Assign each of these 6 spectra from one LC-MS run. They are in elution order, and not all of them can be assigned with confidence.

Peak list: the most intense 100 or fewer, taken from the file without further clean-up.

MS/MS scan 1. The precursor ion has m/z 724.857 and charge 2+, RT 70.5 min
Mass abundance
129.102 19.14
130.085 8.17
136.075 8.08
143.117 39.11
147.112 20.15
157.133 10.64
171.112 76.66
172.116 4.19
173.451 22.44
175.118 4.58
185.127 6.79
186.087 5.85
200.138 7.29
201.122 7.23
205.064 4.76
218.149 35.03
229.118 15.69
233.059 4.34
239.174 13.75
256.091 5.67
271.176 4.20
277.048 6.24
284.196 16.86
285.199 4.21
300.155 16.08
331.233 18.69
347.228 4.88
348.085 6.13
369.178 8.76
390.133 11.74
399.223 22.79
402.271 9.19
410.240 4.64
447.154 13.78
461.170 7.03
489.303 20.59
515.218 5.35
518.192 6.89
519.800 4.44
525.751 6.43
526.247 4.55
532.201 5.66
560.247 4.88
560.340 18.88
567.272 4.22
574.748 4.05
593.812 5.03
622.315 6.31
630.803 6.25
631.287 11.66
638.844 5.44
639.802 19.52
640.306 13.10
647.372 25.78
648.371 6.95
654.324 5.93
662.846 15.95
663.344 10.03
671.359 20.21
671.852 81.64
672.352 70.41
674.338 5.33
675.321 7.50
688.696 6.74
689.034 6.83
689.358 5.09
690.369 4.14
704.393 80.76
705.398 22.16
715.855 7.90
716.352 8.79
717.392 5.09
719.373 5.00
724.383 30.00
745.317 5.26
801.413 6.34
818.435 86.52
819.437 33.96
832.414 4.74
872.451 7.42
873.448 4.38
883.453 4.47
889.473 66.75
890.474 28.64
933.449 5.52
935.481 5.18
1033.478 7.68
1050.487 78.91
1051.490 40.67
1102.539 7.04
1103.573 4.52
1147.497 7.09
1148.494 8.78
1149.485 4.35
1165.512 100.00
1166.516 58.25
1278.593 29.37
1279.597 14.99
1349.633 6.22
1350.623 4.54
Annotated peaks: 147.112 is y1; 218.149 is y2; 331.233 is y3; 402.271 is y4; 489.303 is y5; 560.340 is y6; 647.372 is y7; 704.393 is y8; 818.435 is y9; 889.473 is y10; 1050.487 is y11; 525.751 is y11 2+; 1165.512 is y12; 1278.593 is y13; 639.802 is y13 2+; 1349.633 is y14; 675.321 is y14 2+; 171.112 is b2; 284.196 is b3; 399.223 is b4; 745.317 is b7; 129.102 is y1-H2O; 130.085 is y1-NH3; 200.138 is y2-H2O; 201.122 is y2-NH3; 801.413 is y9-NH3; 872.451 is y10-NH3; 1147.497 is y12-H2O; 1148.494 is y12-NH3; 574.748 is y12-NH3 2+; 630.803 is y13-H2O 2+; 143.117 is a2; 715.855 is precursor-H2O 2+; 157.133 is int AL-CO; 185.127 is int AL; 186.087 is int AN; 205.064 is int C[+58.0055]A-CO; 229.118 is int LD; 233.059 is int C[+58.0055]A; 277.048 is int DC[+58.0055]; 300.155 is int ALD; 348.085 is int DC[+58.0055]A; 390.133 is int LDC[+58.0055]; 461.170 is int ALDC[+58.0055]; 172.116 is b2 M+1; 285.199 is b3 M+1; 640.306 is y13 2+ M+1; 648.371 is y7 M+1; 705.398 is y8 M+1; 716.352 is precursor-H2O 2+ M+1; 819.437 is y9 M+1; 873.448 is y10-NH3 M+1; 890.474 is y10 M+1; 1051.490 is y11 M+1; 1166.516 is y12 M+1; 1279.597 is y13 M+1
Potential peptides:
1) VALDC[+58.0055]ANGSASAIAK (prob. 90%)
Neutral mass: 1447.699 Da

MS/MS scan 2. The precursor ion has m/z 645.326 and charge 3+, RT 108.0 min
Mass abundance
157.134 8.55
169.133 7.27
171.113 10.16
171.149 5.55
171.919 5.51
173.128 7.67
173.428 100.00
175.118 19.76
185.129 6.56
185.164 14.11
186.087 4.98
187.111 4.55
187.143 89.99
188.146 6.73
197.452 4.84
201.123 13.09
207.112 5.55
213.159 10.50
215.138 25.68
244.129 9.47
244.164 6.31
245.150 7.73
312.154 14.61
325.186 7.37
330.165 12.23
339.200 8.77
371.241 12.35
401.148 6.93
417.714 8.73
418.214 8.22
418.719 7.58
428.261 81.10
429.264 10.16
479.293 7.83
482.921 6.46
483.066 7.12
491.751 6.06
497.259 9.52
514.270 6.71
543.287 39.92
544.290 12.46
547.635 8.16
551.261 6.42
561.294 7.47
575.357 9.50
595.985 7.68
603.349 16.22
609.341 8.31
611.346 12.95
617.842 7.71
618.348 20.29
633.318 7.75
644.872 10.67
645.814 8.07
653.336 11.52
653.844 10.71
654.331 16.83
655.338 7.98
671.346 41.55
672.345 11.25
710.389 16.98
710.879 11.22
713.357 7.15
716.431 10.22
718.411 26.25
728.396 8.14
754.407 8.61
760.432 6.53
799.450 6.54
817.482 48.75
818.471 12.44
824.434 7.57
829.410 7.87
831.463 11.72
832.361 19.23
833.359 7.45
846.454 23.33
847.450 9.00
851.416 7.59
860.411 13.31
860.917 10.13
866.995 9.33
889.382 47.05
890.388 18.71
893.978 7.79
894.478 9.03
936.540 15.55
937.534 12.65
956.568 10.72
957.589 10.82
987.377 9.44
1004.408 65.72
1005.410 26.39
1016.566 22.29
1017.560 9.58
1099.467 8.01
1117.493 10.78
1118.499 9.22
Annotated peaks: 175.118 is y1; 371.241 is y3; 428.261 is y4; 543.287 is y5; 671.346 is y6; 832.361 is y7; 889.382 is y8; 1004.408 is y9; 1117.493 is y10; 215.138 is b2; 330.165 is b3; 718.411 is b6; 817.482 is b7; 653.336 is y6-H2O; 987.377 is y9-NH3; 851.416 is y15-H2O 2+; 312.154 is b3-H2O; 187.143 is a2; 185.164 is int VL-CO; 213.159 is int VL; 244.129 is int DK; 188.146 is a2 M+1; 429.264 is y4 M+1; 544.290 is y5 M+1; 672.345 is y6 M+1; 833.359 is y7 M+1; 890.388 is y8 M+1; 1005.410 is y9 M+1; 1118.499 is y10 M+1
Potential peptides:
1) TIDKLFVLDGC[+58.0055]QDGPVR (prob. 90%)
Neutral mass: 1932.956 Da

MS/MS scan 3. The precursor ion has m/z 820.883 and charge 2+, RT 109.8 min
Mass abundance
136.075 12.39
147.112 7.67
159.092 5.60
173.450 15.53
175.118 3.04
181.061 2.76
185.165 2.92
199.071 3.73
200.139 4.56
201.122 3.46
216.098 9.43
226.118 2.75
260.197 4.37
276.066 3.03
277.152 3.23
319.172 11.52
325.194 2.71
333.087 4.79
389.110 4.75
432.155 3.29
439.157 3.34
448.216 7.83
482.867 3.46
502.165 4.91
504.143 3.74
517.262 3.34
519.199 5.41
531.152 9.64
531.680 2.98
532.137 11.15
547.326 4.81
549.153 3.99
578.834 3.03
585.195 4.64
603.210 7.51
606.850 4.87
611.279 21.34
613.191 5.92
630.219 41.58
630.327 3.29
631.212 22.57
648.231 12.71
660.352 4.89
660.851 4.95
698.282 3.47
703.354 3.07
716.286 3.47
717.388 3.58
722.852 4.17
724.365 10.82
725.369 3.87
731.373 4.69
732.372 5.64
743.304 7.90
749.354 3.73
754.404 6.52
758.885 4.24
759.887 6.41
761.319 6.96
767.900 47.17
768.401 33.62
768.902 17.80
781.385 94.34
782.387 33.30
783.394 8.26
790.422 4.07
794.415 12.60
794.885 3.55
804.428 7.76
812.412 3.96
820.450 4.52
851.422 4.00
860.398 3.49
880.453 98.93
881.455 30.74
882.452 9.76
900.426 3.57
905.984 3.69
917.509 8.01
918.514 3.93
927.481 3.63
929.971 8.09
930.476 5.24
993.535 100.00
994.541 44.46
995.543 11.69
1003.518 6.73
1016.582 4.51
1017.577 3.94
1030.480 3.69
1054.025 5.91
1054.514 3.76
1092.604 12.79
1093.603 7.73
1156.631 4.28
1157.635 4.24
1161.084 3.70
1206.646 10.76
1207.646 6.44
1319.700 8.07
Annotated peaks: 175.118 is y1; 319.172 is y3; 448.216 is y4; 611.279 is y5; 724.365 is y6; 781.385 is y7; 880.453 is y8; 993.535 is y9; 1092.604 is y10; 1206.646 is y11; 549.153 is b5; 648.231 is b6; 761.319 is b7; 1030.480 is b10; 199.071 is b2-H2O; 531.152 is b5-H2O; 532.137 is b5-NH3; 630.219 is b6-H2O; 631.212 is b6-NH3; 743.304 is b7-H2O; 276.066 is int C[+58.0055]N; 277.152 is int LY; 333.087 is int GC[+58.0055]N; 432.155 is int GC[+58.0055]NV; 136.075 is immonium Y; 725.369 is y6 M+1; 782.387 is y7 M+1; 783.394 is y7 M+2; 881.455 is y8 M+1; 882.452 is y8 M+2; 994.541 is y9 M+1; 995.543 is y9 M+2; 1093.603 is y10 M+1; 1207.646 is y11 M+1
Potential peptides:
1) ESGC[+58.0055]NVIVGLYEGSR (prob. 90%)
Neutral mass: 1639.751 Da

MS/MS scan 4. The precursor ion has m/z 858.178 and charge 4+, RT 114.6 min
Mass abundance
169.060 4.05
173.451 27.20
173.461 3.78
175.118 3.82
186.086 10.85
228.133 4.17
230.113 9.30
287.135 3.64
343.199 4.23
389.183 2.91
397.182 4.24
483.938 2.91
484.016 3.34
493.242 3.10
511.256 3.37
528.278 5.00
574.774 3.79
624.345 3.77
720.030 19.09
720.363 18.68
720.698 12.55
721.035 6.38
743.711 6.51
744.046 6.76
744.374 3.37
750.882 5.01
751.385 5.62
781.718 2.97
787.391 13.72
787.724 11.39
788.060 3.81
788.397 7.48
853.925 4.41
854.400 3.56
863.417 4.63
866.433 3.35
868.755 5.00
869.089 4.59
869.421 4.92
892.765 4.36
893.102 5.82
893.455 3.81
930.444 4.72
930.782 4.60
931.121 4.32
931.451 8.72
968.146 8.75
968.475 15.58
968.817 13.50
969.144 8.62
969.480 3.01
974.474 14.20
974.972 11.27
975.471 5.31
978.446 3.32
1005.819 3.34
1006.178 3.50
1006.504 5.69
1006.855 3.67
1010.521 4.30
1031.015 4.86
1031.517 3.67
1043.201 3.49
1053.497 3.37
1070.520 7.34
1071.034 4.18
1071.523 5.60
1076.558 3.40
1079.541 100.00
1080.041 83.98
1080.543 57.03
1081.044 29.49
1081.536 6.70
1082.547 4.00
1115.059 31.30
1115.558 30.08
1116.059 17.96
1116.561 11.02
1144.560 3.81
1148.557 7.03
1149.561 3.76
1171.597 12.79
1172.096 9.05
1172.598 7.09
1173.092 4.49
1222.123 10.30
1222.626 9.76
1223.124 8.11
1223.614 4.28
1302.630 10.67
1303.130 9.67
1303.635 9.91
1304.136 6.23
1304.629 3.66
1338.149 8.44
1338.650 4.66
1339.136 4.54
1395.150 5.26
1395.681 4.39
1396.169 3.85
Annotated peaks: 175.118 is y1; 863.417 is y7; 978.446 is y8; 1148.557 is y10; 574.774 is y10 2+; 866.433 is y15 2+; 974.474 is y17 2+; 1031.015 is y18 2+; 1079.541 is y19 2+; 720.030 is y19 3+; 1115.059 is y20 2+; 743.711 is y20 3+; 1171.597 is y21 2+; 1222.123 is y22 2+; 1302.630 is y23 2+; 868.755 is y23 3+; 1338.149 is y24 2+; 930.444 is y25 3+; 968.146 is y26 3+; 186.086 is b2; 287.135 is b3; 528.278 is b5; 1070.520 is y19-H2O 2+; 169.060 is b2-NH3; 397.182 is b4-H2O; 511.256 is b5-NH3; 853.925 is precursor-NH3 4+; 228.133 is int LN; 230.113 is int QT; 343.199 is int TQI; 720.363 is y19 3+ M+1; 720.698 is y19 3+ M+2; 721.035 is y19 3+ M+3; 744.046 is y20 3+ M+1; 744.374 is y20 3+ M+2; 869.089 is y23 3+ M+1; 869.421 is y23 3+ M+2; 930.782 is y25 3+ M+1; 931.121 is y25 3+ M+2; 931.451 is y25 3+ M+3; 968.475 is y26 3+ M+1; 968.817 is y26 3+ M+2; 969.144 is y26 3+ M+3; 974.972 is y17 2+ M+1; 975.471 is y17 2+ M+2; 1031.517 is y18 2+ M+1; 1080.041 is y19 2+ M+1; 1080.543 is y19 2+ M+2; 1081.044 is y19 2+ M+3; 1115.558 is y20 2+ M+1; 1116.059 is y20 2+ M+2; 1116.561 is y20 2+ M+3; 1149.561 is y10 M+1; 1172.096 is y21 2+ M+1; 1172.598 is y21 2+ M+2; 1173.092 is y21 2+ M+3; 1222.626 is y22 2+ M+1; 1223.124 is y22 2+ M+2; 1303.130 is y23 2+ M+1; 1303.635 is y23 2+ M+2; 1304.136 is y23 2+ M+3; 1338.650 is y24 2+ M+1
Potential peptides:
1) GQTQILNAC[+58.0055]TLAPLSEAQRLDGLDENETSKR (prob. 45%)
2) GQTQILNAC[+58.0055]TLAPLSEAQRIDGLDENETSKR (prob. 45%)
I/L variants: identical fragment masses.
Neutral mass: 3428.683 Da

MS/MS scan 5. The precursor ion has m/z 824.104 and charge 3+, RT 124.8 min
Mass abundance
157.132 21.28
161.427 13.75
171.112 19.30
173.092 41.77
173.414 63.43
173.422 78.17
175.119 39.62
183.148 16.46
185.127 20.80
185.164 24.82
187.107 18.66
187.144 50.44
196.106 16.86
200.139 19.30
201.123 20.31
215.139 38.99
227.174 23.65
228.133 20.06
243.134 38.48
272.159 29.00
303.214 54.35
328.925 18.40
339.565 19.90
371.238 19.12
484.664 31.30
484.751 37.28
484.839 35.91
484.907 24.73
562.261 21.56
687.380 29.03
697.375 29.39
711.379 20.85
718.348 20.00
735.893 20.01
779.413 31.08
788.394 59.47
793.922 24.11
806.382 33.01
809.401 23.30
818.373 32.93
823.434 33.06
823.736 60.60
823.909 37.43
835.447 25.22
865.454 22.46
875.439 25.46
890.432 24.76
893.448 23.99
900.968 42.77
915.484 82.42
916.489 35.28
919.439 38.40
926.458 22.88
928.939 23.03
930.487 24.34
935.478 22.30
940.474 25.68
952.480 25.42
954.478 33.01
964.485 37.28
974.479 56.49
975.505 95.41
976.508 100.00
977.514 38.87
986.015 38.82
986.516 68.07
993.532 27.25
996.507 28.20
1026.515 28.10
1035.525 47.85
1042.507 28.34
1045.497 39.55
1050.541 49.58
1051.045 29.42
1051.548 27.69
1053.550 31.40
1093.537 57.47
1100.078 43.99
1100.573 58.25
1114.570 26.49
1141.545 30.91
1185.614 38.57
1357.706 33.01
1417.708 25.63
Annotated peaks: 175.119 is y1; 303.214 is y2; 915.484 is y8; 1185.614 is y11; 1357.706 is y13; 735.893 is y14 2+; 865.454 is y16 2+; 900.968 is y17 2+; 986.015 is y19 2+; 1050.541 is y20 2+; 1100.078 is y21 2+; 173.092 is b2; 272.159 is b3; 916.489 is y8 M+1; 986.516 is y19 2+ M+1; 1051.045 is y20 2+ M+1; 1051.548 is y20 2+ M+2; 1100.573 is y21 2+ M+1
Potential peptides:
1) TAVVEGLAQMITAGNVPDTIADKR (prob. 99%)
From protein: ATP-dependent Clp protease ATP-binding subunit (WMQ36_21915, A0ABV1DB87) | Protein's organism: Enterocloster hominis | Neutral mass: 2469.290 Da

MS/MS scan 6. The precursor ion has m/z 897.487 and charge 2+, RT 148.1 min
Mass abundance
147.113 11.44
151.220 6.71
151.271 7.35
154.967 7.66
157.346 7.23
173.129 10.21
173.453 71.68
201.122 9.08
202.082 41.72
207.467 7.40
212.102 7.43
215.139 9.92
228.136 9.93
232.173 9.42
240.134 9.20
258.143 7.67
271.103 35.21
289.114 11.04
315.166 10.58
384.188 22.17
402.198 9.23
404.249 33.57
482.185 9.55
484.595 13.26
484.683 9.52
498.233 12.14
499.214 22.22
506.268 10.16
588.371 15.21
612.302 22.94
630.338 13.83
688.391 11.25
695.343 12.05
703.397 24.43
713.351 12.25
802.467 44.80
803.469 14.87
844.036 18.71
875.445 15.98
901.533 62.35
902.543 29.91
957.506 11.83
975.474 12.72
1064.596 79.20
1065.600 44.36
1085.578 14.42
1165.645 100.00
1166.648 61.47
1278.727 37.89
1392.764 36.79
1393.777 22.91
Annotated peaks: 147.113 is y1; 404.249 is y4; 588.371 is y6; 703.397 is y7; 802.467 is y8; 901.533 is y9; 1064.596 is y10; 1165.645 is y11; 1278.727 is y12; 1392.764 is y13; 202.082 is b2; 289.114 is b3; 402.198 is b4; 271.103 is b3-H2O; 384.188 is b4-H2O; 498.233 is b5-H2O; 499.214 is b5-NH3; 612.302 is b6-NH3; 713.351 is b7-NH3; 975.474 is b9-NH3; 173.129 is int SL-CO; 201.122 is int SL; 215.139 is int LT; 228.136 is int LN; 240.134 is int ISG-H2O; 258.143 is int ISG; 315.166 is int SLN; 803.469 is y8 M+1; 902.543 is y9 M+1; 1065.600 is y10 M+1; 1166.648 is y11 M+1; 1393.777 is y13 M+1
Potential peptides:
1) NSSLNLTYVVDAISGIK (prob. 99%)
Neutral mass: 1792.959 Da

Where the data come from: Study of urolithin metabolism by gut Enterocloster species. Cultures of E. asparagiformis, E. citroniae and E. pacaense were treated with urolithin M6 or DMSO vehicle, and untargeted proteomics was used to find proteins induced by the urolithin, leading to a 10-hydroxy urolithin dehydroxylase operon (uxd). Recorded for this sample: material: cell lysate; treatment: vehicle (DMSO); time: 4 h. Protein cleavage by trypsin. The instrument used was Orbitrap Fusion.